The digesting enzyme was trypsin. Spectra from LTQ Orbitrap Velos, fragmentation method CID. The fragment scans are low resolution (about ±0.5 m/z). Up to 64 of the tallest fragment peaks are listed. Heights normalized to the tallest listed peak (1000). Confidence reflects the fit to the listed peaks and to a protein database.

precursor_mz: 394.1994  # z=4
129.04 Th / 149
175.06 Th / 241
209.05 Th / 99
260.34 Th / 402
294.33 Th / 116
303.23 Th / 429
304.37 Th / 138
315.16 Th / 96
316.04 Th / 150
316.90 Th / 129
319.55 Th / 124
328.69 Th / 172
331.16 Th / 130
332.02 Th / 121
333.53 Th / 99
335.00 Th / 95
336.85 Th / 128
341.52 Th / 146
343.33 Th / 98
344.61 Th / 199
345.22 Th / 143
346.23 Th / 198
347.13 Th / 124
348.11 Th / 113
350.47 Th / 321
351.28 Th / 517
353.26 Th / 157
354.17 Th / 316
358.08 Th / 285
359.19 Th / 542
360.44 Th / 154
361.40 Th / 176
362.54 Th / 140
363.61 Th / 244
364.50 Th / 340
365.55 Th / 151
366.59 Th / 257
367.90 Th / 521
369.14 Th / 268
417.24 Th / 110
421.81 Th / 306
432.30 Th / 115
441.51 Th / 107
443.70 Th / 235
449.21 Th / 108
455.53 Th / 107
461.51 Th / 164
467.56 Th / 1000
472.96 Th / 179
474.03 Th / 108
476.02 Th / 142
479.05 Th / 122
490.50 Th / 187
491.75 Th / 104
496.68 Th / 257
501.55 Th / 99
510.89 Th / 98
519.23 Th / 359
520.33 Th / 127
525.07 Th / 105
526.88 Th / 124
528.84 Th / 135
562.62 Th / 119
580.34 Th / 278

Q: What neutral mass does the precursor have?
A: Applying (m/z − 1.00728) × 4 yields 1572.768 Da.

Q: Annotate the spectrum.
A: y1 or b2 at 175.06, y4^2 at 260.34, y2 at 303.23, y10^3 at 421.81, y3 at 432.30, y11^3 or b12^3 at 467.56, y4 at 519.23, y4 isotope at 520.33

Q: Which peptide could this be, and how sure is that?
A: SSHRKENSESEKR
Certainty: 0.99

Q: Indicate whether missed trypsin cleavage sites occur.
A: Missed cleavage count: 3; located after R4, K5 and K12.